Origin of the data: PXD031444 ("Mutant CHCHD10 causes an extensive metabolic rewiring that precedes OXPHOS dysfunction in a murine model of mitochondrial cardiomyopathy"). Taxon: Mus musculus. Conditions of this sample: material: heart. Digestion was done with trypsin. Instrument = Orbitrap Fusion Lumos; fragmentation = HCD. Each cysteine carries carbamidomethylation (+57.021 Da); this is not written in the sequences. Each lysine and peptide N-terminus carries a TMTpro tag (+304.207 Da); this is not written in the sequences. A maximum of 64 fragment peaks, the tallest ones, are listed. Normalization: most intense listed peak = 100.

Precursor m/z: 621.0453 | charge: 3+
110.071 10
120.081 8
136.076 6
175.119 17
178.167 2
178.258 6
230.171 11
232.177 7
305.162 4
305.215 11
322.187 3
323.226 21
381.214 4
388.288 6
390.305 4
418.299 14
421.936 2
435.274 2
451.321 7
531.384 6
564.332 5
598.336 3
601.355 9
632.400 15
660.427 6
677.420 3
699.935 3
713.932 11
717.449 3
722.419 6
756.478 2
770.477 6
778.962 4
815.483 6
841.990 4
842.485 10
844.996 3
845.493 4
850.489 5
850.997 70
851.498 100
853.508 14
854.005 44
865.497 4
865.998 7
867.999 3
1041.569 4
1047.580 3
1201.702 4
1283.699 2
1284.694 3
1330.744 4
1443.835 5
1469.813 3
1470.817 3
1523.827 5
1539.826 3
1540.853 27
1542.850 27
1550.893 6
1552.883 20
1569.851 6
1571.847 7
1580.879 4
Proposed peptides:
#1 LLEGNKYIFR - 0.99
Molecular formula: C75[13C]14H143N17[15N]4O21
Calculated mass: 1860.1118 Da
Precursor error: +1.2 ppm
Cleavages seen: 8 of 9
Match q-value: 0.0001
Protein's organism: Mus musculus
Labelled peaks:
110.071 10 unknown
120.081 8 imm(F)
136.076 6 imm(Y)
175.119 17 y1
178.167 2 unknown
178.258 6 unknown
230.171 11 unknown
232.177 7 unknown
305.162 4 y2-NH3
305.215 11 tag ion
322.187 3 y2
323.226 21 unknown
381.214 4 unknown
388.288 6 unknown
390.305 4 a1
418.299 14 b1
421.936 2 unknown
435.274 2 y3
451.321 7 unknown
531.384 6 b2
564.332 5 y6-NH3^2
598.336 3 y4
601.355 9 y7^2
632.400 15 b6^2
660.427 6 b3
677.420 3 unknown
699.935 3 unknown
713.932 11 b7^2
717.449 3 b4
722.419 6 y9^2
756.478 2 unknown
770.477 6 b8^2
778.962 4 unknown
815.483 6 unknown
841.990 4 unknown
842.485 10 unknown
844.996 3 unknown
845.493 4 unknown
850.489 5 unknown
850.997 70 unknown
851.498 100 unknown
853.508 14 unknown
854.005 44 unknown
865.497 4 unknown
865.998 7 unknown
867.999 3 unknown
1041.569 4 unknown
1047.580 3 unknown
1201.702 4 y7
1283.699 2 unknown
1284.694 3 unknown
1330.744 4 y8
1443.835 5 y9
1469.813 3 unknown
1470.817 3 unknown
1523.827 5 unknown
1539.826 3 unknown
1540.853 27 unknown
1542.850 27 unknown
1550.893 6 unknown
1552.883 20 unknown
1569.851 6 unknown
1571.847 7 unknown
1580.879 4 unknown